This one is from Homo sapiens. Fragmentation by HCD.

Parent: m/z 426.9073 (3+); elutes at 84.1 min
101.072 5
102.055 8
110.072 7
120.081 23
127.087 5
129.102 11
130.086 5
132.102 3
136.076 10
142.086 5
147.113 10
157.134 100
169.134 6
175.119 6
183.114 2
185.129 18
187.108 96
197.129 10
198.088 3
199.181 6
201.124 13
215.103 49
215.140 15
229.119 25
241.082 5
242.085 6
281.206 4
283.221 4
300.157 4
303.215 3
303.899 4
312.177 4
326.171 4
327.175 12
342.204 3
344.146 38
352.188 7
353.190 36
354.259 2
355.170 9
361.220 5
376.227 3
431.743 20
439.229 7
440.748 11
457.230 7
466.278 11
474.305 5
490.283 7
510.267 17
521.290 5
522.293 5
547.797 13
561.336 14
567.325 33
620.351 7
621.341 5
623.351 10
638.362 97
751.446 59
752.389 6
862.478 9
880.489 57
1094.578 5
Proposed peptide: ALDVEIATYRK (prob. 99%)
Modifications: none
Formula: C57H95N15O18
Theoretical neutral mass: 1277.6980 Da
Precursor error: +1.7 ppm
Explained intensity: 73%
Fragment assignments: 157.134 = a2 | 638.362 = y5 | 187.108 = internal DV-CO | 751.446 = y6 | 880.489 = y7 | 215.103 = internal DV | 344.146 = internal DVE | 567.325 = y4 | 229.119 = internal LD | 431.743 = y7-H2O 2+ | 185.129 = b2 | 201.124 = internal LD-CO | 547.797 = y9 2+ | 440.748 = y7 2+ | 466.278 = y3 | 129.102 = y1-H2O | 136.076 = immonium Y | 147.113 = y1 | 862.478 = y7-H2O | 102.055 = immonium E | 457.230 = internal LDVE | 620.351 = y5-H2O | 490.283 = y8 2+ | 621.341 = y5-NH3 | 130.086 = y1-NH3 | 1094.578 = y9 | 300.157 = b3 | 376.227 = y6 2+ | 342.204 = internal VEI | 303.215 = y2